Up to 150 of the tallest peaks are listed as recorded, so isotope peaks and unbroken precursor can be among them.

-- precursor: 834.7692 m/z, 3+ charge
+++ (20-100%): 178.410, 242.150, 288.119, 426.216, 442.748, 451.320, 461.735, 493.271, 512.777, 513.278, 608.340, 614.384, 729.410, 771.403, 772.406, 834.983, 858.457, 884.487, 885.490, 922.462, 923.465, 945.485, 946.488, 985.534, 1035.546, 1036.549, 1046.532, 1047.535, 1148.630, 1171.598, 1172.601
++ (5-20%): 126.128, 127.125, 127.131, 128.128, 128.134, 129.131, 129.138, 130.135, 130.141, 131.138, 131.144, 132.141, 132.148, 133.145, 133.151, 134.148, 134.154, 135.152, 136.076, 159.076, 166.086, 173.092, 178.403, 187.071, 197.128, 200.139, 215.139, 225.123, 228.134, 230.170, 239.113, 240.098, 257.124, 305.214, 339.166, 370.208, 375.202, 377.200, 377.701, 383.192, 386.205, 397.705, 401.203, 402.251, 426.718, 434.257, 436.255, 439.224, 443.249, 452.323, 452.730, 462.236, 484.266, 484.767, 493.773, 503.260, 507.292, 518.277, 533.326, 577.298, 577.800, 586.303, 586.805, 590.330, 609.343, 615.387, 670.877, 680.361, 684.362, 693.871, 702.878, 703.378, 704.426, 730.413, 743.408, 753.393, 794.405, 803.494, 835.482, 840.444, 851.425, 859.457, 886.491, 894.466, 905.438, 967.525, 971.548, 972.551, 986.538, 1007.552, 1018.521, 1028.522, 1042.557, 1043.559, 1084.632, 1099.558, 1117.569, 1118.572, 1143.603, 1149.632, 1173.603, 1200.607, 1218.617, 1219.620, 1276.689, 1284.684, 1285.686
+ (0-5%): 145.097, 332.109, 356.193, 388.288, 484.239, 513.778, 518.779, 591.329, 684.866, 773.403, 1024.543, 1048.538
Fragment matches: 126.128 reporter; 127.125 reporter; 127.131 reporter; 128.128 reporter; 128.134 reporter; 129.131 reporter; 129.138 reporter; 130.135 reporter; 130.141 reporter; 131.138 reporter; 131.144 reporter; 132.141 reporter; 132.148 reporter; 133.145 reporter; 133.151 reporter; 134.148 reporter; 134.154 reporter; 135.152 reporter; 136.076 imm Y; 288.119 internal TGE; 305.214 whole tag; 332.109 internal SED; 401.203 internal LTGE; 436.255 b1; 451.320 y1; 452.323 y1 isotope; 507.292 b2; 590.330 b3-H2O; 591.329 b3-H2O isotope; 608.340 b3; 609.343 b3 isotope; 614.384 y2; 615.387 y2 isotope; 729.410 y3; 730.413 y3 isotope; 743.408 a4; 753.393 b4-H2O; 771.403 b4; 772.406 b4 isotope; 773.403 b4 2nd isotope; 840.444 y4-H2O; 858.457 y4; 859.457 y4 isotope; 884.487 b5; 885.490 b5 isotope; 886.491 b5 2nd isotope; 945.485 y5; 946.488 y5 isotope; 967.525 b6-H2O; 985.534 b6; 986.538 b6 isotope; 1024.543 b7-H2O; 1028.522 y6-H2O; 1042.557 b7; 1043.559 b7 isotope; 1046.532 y6; 1047.535 y6 isotope; 1048.538 y6 2nd isotope; 1099.558 y7-H2O; 1117.569 y7; 1118.572 y7 isotope; 1143.603 a8; 1171.598 b8; 1172.601 b8 isotope; 1173.603 b8 2nd isotope; 1200.607 y8-H2O; 1218.617 y8; 1219.620 y8 isotope; 1284.684 b9; 1285.686 b9 isotope
Putative peptide: [TMTpro]-MATYLTGELTATSEDYK[TMTpro]
ID confidence: 99%
PTMs: a TMTpro tag on the N-terminus and a TMTpro tag on K17
Molecular formula: C98[13C]14H178N20[15N]4O37S
Share of listed intensity explained: 52%
Protein match: Biogenesis of lysosome-related organelles complex 1 subunit 2 (BLOC1S2, Q6QNY1)
Neutral mass: 2501.286 Da
Order not shown by the fragments: none

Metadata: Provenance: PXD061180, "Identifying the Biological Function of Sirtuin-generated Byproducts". This sample is of Homo sapiens origin. The digest was prepared with trypsin. The mass spectrometer used was Orbitrap Fusion Lumos, with HCD as the fragmentation method.